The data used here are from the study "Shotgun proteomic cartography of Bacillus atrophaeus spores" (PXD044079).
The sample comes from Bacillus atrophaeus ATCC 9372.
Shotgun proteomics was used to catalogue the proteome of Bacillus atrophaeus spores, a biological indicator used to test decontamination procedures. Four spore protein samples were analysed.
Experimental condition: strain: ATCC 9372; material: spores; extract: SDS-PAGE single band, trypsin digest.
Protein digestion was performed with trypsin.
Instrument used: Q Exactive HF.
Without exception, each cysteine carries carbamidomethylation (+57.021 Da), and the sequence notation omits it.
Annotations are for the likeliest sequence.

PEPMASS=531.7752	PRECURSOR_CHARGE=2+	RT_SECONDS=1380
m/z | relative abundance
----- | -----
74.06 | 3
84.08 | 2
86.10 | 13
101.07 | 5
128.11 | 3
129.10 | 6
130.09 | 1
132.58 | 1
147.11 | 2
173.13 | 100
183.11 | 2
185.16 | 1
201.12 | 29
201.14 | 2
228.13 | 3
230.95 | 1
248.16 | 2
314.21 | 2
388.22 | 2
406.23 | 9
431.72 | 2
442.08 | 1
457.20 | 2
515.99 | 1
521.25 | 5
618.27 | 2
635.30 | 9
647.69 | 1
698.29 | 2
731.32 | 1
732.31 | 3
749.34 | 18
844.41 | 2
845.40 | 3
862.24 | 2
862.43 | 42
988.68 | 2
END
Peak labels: y1 +K (147.11), y2 +T (248.16), y4 +GT (406.23), y5 +D (521.25), y6 +N (635.30), y7 +N (749.34), y8 +L (862.43), y8++ (431.72), b2 +TV (201.12), b3 +L (314.21), y1-H2O (129.10), y1-NH3 (130.09), y4-H2O (388.22), y6-NH3 (618.27), y7-H2O (731.32), y7-NH3 (732.31), y8-H2O (844.41), y8-NH3 (845.40), b2-H2O (183.11), a1 (74.06), a2 (173.13), internal-LN (228.13), immonium K-NH3 (84.08), immonium L/I (86.10)
Assignment: TVLNNDGTTK
P(correct): 0.99
Modified residues: none; Calculated monoisotopic mass: 1061.5353 Da; Mass error: +0.5 ppm; Bond coverage: 7 of 9; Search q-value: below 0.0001; From protein: NAD-dependent epimerase/dehydratase (BATR1942_02400, A0ABN3Z690); Residues: 301-310; Protein's organism: Bacillus atrophaeus; Observed mass: 1061.536 Da